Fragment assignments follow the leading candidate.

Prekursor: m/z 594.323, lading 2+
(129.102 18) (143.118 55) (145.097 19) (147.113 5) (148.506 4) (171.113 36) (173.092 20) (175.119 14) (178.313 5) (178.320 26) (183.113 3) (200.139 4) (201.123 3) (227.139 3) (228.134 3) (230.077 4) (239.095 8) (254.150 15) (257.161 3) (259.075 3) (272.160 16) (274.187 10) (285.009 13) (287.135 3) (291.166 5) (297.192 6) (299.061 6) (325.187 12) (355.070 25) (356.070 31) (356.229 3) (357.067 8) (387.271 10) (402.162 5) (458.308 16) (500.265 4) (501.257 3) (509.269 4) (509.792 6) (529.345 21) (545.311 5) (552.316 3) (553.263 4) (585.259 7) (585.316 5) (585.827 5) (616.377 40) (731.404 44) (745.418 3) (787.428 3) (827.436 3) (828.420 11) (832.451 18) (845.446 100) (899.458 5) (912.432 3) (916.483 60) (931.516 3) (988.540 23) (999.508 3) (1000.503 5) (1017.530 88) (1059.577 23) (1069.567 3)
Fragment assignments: 845.446 [y8], 1017.530 [y10], 916.483 [y9], 143.118 [a2], 731.404 [y7], 616.377 [y6], 171.113 [b2], 529.345 [y5], 173.092 [int. TA], 145.097 [int. TA-CO], 272.160 [b3], 458.308 [y4], 254.150 [b3-H2O], 175.119 [y1], 325.187 [b4-H2O], 828.420 [y8-NH3], 274.187 [y2], 387.271 [y3], 1000.503 [y10-NH3], 402.162 [int. TAND], 585.316 [prec-H2O++], 899.458 [y9-NH3], 509.269 [y10++], 500.265 [y10-H2O++], 230.077 [int. ND], 201.123 [int. VT], 257.161 [y2-NH3], 827.436 [y8-H2O], 287.135 [int. TAN], 183.113 [int. VT-H2O]
Candidates, best first: {"AVTANDSAAIVR": "99%"}
Theoretical neutral mass: 1186.6306 Da
Cleavages seen: 10 of 11
Neutral mass: 1186.631 Da

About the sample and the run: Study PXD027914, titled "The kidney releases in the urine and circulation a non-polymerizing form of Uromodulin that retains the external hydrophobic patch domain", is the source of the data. Recorded for this sample: organism: Homo sapiens; method: Orbitrap Fusion Lumos, trypsin digest, EThcD. Enzyme used for proteolysis: trypsin. Which fragmentation method? HCD.